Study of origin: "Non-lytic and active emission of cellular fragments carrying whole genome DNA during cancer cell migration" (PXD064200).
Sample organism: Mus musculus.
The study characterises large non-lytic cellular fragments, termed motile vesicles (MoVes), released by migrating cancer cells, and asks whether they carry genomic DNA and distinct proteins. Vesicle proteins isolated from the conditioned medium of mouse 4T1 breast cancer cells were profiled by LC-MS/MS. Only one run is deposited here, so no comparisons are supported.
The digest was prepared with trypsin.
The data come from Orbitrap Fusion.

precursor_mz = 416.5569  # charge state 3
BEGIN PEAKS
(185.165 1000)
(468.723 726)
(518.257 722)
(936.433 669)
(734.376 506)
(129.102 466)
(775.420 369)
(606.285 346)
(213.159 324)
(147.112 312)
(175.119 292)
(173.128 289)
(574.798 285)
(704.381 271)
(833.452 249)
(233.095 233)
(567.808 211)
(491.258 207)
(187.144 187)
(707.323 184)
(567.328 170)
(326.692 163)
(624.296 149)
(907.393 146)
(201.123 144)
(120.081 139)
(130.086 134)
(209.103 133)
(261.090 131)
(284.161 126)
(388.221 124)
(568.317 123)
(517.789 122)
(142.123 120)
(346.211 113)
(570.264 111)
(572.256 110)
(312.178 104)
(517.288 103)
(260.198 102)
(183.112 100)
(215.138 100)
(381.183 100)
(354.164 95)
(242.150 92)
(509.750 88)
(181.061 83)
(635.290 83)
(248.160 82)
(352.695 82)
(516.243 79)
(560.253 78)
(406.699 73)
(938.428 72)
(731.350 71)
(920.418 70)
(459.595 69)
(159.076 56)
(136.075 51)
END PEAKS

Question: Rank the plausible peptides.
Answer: VLVC[+58.0055]AHRYTK [high]

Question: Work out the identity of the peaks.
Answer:
y1	147.112
y2	248.160
y4	567.328
y5	704.381
y5 2+	352.695
y6	775.420
y7	936.433
y7 2+	468.723
y8 2+	518.257
y9 2+	574.798
b2	213.159
y1-H2O	129.102
y1-NH3	130.086
a2	185.165
AH internal	209.103
VC[+58.0055]-CO internal	233.095
VC[+58.0055] internal	261.090
Imm-Y	136.075

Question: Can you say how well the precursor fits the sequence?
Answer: By calculation the m/z is 416.5570, which means an error of -0.3 ppm.

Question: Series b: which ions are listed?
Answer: b2.